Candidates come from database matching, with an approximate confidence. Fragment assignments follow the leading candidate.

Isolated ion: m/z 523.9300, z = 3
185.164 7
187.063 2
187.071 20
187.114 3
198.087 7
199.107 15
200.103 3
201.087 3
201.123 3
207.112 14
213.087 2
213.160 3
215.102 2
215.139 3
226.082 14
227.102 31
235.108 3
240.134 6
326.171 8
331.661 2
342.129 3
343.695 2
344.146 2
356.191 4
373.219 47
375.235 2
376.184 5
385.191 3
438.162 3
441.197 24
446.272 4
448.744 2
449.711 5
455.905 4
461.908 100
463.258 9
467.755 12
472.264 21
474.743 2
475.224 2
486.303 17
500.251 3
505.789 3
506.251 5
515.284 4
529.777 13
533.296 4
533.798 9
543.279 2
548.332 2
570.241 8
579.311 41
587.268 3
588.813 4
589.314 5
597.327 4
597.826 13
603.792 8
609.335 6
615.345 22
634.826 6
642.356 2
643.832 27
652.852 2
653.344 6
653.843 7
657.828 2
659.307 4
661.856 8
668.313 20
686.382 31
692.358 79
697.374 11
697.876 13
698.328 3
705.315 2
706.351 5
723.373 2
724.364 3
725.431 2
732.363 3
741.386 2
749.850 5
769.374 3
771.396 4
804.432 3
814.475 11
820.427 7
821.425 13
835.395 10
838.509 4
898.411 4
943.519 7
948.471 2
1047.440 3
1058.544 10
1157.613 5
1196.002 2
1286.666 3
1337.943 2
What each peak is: y3 +PTR 373.219, y3^2+ 187.114, y4 +I 486.303, y5 +E 615.345, y6 +A 686.382, y6^2+ 343.695, y7 +K 814.475, y8 +E 943.519, y8^2+ 472.264, y9 +D 1058.544, y9^2+ 529.777, y10 +V 1157.613, y10^2+ 579.311, y11 +E 1286.666, y11^2+ 643.832, y12^2+ +P 692.358, y12^3+ 461.908, y13^3+ +D 500.251, b2 +AD 187.071, b13^2+ 698.328, y3-NH3 356.191, y8-H2O^2+ 463.258, y11-H2O^2+ 634.826, int. PT 199.107, int. AE 201.087, int. DP 213.087, int. VD 215.102, int. PE 227.102, int. PEV 326.171, int. DPE 342.129, int. EVD 344.146, int. DPEV 441.197, int. PEVDE 570.241
Potential peptides:
1. ADPEVDEKAEIPTR, 99%
Modified residues: none
Molecular formula: C66H108N18O26
Error: -0.0 ppm
Cleavages seen: 12 of 13
Source protein: Peptidyl-tRNA hydrolase-like protein (CTHT_0015900, G0S241)
Residues: 232-245
Precursor neutral mass: 1568.768 Da

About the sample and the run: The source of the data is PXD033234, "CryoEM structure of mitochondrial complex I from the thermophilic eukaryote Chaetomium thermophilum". Sample from Thermochaetoides thermophila. For digestion, trypsin was used. Spectra from Orbitrap Fusion Lumos, fragmentation method HCD.